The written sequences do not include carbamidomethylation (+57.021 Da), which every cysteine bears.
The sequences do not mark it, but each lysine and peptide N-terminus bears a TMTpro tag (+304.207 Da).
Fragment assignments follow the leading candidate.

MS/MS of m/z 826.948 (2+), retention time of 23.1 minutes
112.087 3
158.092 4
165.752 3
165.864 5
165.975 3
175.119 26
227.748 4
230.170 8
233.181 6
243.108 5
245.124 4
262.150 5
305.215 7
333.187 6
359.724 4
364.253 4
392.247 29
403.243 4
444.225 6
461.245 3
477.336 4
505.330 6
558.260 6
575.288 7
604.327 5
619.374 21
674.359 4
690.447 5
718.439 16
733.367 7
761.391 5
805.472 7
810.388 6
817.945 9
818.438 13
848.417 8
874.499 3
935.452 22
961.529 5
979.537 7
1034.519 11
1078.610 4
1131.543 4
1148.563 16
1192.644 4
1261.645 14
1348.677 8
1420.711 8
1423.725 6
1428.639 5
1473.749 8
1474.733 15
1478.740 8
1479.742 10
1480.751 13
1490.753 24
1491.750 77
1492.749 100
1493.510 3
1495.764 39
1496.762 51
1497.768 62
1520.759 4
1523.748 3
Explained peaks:
y1 +R	175.119
y2 +S	262.150
y3 +A	333.187
y4 +Q	461.245
y5 +N	575.288
y6 +V	674.359
y7 +S	761.391
y8 +S	848.417
y9 +S	935.452
y10 +V	1034.519
y11 +N	1148.563
y12 +L	1261.645
b1 +S	392.247
b2 +L	505.330
b3 +N	619.374
b4 +V	718.439
b5 +S	805.472
b7 +SS	979.537
b8 +V	1078.610
b9 +N	1192.644
y1-NH3	158.092
y2-NH3	245.124
y5-NH3	558.260
y11-NH3	1131.543
b6-H2O	874.499
b7-H2O	961.529
a1	364.253
a2	477.336
a4	690.447
parent-H2O++	817.945
parent-NH3++	818.438
immonium R-NH3	112.087
whole tag	305.215
Match: SLNVSSSVNQASR
Estimated confidence: 99%
Other candidates: none close
Mods: only the fixed ones; Theoretical neutral mass: 1651.8814 Da; Share of listed intensity explained: 36%; Cleavages seen: 12 of 12; From protein: E3 ubiquitin-protein ligase HERC2 (HERC2, O95714); Protein positions: 2788-2800; Protein's organism: Homo sapiens; Residues the ladder does not order: none

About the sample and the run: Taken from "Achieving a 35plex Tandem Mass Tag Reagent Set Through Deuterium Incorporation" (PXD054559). Material from Homo sapiens was analysed. Digestion was done with trypsin. For these spectra the fragmentation method was HCD.